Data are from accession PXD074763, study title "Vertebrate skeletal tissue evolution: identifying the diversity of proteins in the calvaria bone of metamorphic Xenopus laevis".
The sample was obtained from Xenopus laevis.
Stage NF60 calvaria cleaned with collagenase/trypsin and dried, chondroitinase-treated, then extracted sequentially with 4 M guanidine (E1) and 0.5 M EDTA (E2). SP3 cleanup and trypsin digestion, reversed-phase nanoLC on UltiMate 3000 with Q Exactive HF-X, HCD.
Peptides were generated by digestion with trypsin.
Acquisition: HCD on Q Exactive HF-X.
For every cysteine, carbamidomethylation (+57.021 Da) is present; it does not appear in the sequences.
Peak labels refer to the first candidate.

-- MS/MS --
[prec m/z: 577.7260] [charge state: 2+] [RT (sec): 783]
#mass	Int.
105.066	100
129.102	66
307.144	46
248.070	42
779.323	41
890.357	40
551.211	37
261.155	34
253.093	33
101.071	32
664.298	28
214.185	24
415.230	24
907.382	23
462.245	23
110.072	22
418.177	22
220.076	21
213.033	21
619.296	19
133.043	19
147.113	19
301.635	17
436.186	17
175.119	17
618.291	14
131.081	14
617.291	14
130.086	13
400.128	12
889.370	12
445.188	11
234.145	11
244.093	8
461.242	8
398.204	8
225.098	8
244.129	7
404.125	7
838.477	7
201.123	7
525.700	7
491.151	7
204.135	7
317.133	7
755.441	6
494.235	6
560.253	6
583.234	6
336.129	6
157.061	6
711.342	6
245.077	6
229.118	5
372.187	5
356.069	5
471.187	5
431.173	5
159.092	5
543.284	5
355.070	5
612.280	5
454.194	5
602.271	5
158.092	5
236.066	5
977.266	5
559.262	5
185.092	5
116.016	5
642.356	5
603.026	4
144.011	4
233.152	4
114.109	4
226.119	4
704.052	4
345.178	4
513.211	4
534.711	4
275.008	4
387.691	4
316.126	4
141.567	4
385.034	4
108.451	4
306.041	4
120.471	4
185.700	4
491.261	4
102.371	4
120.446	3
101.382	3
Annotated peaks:
101.071,imm(Q)
129.102,y1-H2O
130.086,y1-NH3
133.043,imm(C(cam))
147.113,y1
220.076,a2
248.070,b2
307.144,y2
404.125,internal CQD
418.177,y3-H2O
436.186,y3
445.188,y7-H2O^2
454.194,y7^2
491.151,b4
525.700,y8-NH3^2
551.211,y4
664.298,y5
779.323,y6
889.370,y7-H2O
890.357,y7-NH3
907.382,y7
Ranking:
- SCQDIDECK, 99%
Mods: only the fixed ones; Elemental formula: C43H71N13O20S2; Theoretical neutral mass: 1153.4380 Da; Precursor error: -0.5 ppm; Intensity explained: 43%; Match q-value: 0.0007; Precursor neutral mass: 1153.437 Da; Residues whose order the peaks leave open: S1-C2